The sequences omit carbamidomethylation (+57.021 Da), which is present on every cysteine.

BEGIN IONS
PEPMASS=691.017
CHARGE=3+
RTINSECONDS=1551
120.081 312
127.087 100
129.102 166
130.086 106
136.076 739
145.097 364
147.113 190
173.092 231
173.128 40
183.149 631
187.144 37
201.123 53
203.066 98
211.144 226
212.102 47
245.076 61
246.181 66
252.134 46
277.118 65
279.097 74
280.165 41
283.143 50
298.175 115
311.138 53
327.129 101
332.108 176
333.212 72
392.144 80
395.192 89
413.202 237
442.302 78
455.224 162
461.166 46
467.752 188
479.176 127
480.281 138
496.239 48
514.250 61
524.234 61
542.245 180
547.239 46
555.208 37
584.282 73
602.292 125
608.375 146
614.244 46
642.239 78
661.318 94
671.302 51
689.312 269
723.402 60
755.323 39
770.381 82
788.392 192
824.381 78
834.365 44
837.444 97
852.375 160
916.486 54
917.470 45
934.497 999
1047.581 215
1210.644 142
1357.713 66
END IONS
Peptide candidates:
1. ATPLSDEFYLPNDKFSVK (prob. 0.99)
Modified residues: none
Formula: C96H143N21O30
Share of listed intensity explained: 82%
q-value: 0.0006
Organism: Kuenenia stuttgartiensis
Neutral mass: 2070.029 Da
Order not fixed by the main ion series: A1-T2, P3-E7
Fragment annotation: {"y8": 934.497, "Y immonium": 136.076, "int(PL-CO)": 183.149, "a2": 145.097, "F immonium": 120.081, "int(PLSDEF)": 689.312, "int(PLSD)": 413.202, "b2": 173.092, "int(PL)": 211.144, "y9": 1047.581, "y1": 147.113, "y8++": 467.752, "int(PLSDE)": 542.245, "int(SDE)": 332.108, "y1-H2O": 129.102, "int(PNDK)": 455.224, "y5": 608.375, "y10": 1210.644, "y4": 480.281, "int(SDEF)": 479.176, "int(PNDKF)": 602.292, "int(PLS)": 298.175, "y1-NH3": 130.086, "int(PND)": 327.129, "int(SD)": 203.066, "y7": 837.444, "int(DEF)": 392.144, "y3": 333.212, "y11": 1357.713, "y2": 246.181, "int(EF)": 277.118, "int(DE)": 245.076, "y6": 723.402, "y8-H2O": 916.486, "int(FY)": 311.138, "int(LS)": 201.123, "int(FY-CO)": 283.143, "int(PN)": 212.102, "b3-H2O": 252.134, "y8-NH3": 917.470, "int(PLS-H2O)": 280.165, "int(LS-CO)": 173.128, "int(DEFY)": 555.208}

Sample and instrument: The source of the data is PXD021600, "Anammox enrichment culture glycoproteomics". Species in the dataset: Candidatus Kuenenia stuttgartensis and Candidatus Brocadia sapporoensis. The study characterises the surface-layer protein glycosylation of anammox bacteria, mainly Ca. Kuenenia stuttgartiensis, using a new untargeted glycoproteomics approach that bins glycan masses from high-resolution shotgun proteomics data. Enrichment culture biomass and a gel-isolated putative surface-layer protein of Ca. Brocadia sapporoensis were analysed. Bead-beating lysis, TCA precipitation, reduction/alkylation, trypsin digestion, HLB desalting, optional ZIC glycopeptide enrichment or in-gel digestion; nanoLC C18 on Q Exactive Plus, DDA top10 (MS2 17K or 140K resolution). The sample: material: enrichment culture biomass. The enzyme used for digestion was trypsin. MS/MS fragmentation: HCD.